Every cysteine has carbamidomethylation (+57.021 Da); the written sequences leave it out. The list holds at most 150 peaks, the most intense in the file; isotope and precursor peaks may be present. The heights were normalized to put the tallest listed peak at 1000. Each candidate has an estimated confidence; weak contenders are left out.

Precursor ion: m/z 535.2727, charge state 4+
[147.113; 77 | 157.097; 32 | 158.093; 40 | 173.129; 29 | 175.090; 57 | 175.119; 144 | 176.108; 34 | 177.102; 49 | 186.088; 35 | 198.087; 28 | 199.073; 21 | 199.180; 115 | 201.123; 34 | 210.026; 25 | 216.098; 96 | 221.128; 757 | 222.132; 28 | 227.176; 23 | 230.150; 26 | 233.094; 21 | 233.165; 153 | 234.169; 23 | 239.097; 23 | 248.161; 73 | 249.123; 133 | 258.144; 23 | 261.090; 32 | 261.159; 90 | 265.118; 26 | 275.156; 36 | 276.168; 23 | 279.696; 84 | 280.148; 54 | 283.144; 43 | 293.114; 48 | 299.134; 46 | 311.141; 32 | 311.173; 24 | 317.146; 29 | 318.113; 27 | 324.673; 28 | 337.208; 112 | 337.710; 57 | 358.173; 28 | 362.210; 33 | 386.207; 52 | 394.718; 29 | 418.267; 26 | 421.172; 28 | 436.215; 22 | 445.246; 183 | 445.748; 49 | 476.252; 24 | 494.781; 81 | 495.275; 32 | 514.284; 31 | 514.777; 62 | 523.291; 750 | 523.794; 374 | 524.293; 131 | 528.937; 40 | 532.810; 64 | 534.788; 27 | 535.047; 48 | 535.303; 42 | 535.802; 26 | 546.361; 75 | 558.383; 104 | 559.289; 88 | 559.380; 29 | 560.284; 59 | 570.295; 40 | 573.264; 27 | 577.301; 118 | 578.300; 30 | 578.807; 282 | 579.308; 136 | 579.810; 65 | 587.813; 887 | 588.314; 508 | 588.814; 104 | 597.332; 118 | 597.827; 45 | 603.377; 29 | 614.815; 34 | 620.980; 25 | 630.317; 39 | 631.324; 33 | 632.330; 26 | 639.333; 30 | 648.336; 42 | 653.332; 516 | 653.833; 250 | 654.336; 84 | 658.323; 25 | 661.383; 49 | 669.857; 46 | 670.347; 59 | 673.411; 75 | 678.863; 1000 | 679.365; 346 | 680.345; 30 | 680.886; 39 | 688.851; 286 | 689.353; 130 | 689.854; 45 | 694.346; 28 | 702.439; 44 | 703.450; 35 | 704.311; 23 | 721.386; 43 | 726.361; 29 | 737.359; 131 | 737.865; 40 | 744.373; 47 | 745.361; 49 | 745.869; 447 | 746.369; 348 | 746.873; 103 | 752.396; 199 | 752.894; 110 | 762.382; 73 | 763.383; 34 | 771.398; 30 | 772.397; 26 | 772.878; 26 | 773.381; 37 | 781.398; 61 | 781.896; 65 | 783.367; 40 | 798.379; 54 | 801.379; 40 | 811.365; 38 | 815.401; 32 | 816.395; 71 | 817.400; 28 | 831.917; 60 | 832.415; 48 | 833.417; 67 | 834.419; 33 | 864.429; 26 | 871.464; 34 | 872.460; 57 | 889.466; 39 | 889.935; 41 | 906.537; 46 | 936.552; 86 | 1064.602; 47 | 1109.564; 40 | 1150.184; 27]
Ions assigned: y1 175.119; y4 558.383; y4^2 279.696; y5 673.411; y5^2 337.208; y6^2 394.718; y7^2 445.246; y8^2 494.781; y9^2 523.291; y10^2 587.813; y11^2 653.332; y12^2 688.851; y13^2 745.869; y14^2 781.398; y15^2 831.917; b2 261.159; b3 362.210; b4 476.252; b5 577.301; b6 648.336; b7 762.382; b8 833.417; y1-NH3 158.093; y6-NH3^2 386.207; y7-NH3 872.460; y9-H2O^2 514.284; y9-NH3^2 514.777; y10-H2O^2 578.807; y12-NH3^2 680.345; y13-NH3^2 737.359; y14-NH3^2 772.878; b5-H2O 559.289; b7-H2O 744.373; b7-NH3 745.361; b8-H2O 815.401; b8-NH3 816.395; a2 233.165; internal GV 157.097; internal VT-CO 173.129; internal AN 186.088; internal TN-H2O 198.087; internal VT 201.123; internal TN 216.098; internal FT-CO 221.128; internal ME-CO 233.094; internal FT 249.123; internal GVT 258.144; internal ME 261.090; internal TNT-H2O 299.134; internal TNT 317.146; internal MEG 318.113; internal TANA 358.173; internal FT-CO isotope 222.132; a2 isotope 234.169; y5^2 isotope 337.710; y7^2 isotope 445.748; y9^2 isotope 523.794; y9^2 2nd isotope 524.293; b5 isotope 578.300; y10-H2O^2 isotope 579.308; y10-H2O^2 2nd isotope 579.810; y10^2 isotope 588.314; y10^2 2nd isotope 588.814; y11^2 isotope 653.833; y11^2 2nd isotope 654.336; y12^2 isotope 689.353; y12^2 2nd isotope 689.854; y13-NH3^2 isotope 737.865; y13^2 isotope 746.369; y13^2 2nd isotope 746.873; b7 isotope 763.383; y14-NH3^2 isotope 773.381; y14^2 isotope 781.896; b8-NH3 isotope 817.400; y15^2 isotope 832.415; b8 isotope 834.419
Sequence: IFTNTANAMEGVTDDVKRR (very strong)
Modifications: none; Chemical formula: C89H148N28O31S; Share of listed intensity explained: 68%; Bond coverage: 15 of 18; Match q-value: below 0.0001; Order not shown by the fragments: I1-F2, V16-R18

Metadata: Sample source (organism): Staphylococcus aureus. Sample conditions: material: cytoplasmic proteins; method: label-free nanoLC-MS/MS. Digestion was done with trypsin.